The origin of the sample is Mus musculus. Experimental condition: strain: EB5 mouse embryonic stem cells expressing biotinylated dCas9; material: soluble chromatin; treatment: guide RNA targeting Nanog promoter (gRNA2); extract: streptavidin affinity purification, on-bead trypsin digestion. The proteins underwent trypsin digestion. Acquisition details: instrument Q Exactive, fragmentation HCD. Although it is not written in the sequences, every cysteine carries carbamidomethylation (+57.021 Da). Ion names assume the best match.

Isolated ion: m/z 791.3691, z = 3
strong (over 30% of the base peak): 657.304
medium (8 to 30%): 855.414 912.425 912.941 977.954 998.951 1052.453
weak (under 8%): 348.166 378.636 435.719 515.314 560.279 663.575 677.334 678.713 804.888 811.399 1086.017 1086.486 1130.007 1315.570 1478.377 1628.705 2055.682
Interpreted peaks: 804.888 is y14 2+; 855.414 is y15 2+ +T; 912.425 is y16 2+ +N; 977.954 is y17 2+ +M
Suggested sequence: LSSEMNTSTVNSAREELMESR isolated at M+1
Estimated confidence: very low, 25%
Competing matches: LSSEMN(deam)TSTVNSAREELMESR [very low, 5%]